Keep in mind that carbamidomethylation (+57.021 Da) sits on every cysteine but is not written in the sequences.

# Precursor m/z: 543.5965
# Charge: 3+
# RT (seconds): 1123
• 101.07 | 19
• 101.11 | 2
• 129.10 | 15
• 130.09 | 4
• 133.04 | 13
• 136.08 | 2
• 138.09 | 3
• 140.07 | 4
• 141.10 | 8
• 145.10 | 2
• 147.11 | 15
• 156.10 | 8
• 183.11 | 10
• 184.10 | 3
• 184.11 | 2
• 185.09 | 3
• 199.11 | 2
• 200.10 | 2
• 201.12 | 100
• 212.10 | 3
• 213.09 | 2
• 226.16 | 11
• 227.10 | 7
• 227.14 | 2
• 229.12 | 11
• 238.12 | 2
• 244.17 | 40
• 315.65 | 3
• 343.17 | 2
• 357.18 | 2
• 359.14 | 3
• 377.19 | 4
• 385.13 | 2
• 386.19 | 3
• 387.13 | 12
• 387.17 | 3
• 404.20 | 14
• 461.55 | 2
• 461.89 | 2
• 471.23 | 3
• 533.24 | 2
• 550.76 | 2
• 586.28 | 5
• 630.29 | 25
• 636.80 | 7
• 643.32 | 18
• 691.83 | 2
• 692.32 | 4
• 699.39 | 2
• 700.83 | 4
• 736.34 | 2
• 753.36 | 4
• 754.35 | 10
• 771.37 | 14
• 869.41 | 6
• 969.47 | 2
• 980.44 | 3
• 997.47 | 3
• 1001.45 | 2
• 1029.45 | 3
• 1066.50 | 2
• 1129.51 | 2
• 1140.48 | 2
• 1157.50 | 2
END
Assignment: DLQTAQRADPECPK [secure]
Molecular formula: C66H109N21O25S | Calculated mass: 1627.7624 Da | Error: +3.2 ppm | Matched intensity: 72% | Cleavages seen: 9 of 13 | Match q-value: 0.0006 | Observed mass: 1627.768 Da
Labelled peaks:
101.07 → Q immonium
101.11 → K immonium
129.10 → y1-H2O
130.09 → y1-NH3
133.04 → C(cam) immonium
147.11 → y1
185.09 → int DP-CO
199.11 → int PE-CO
200.10 → int AQ
201.12 → a2
213.09 → int DP
226.16 → y2-H2O
227.10 → int PE
227.14 → y2-NH3
229.12 → b2
244.17 → y2
315.65 → y5++
343.17 → int RAD
357.18 → b3
386.19 → y3-H2O
387.13 → int PEC
387.17 → y3-NH3
404.20 → y3
471.23 → int QRAD
533.24 → y4
550.76 → y9++
586.28 → y10++
630.29 → y5
636.80 → y11++
691.83 → y12-H2O++
692.32 → y12-NH3++
700.83 → y12++

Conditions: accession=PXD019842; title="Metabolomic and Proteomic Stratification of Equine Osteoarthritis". The sample was sourced from Equus caballus. Sample conditions: material: synovial fluid; extract: ProteoMiner depleted. Protein digestion was performed with trypsin. The measurements were made on Q Exactive.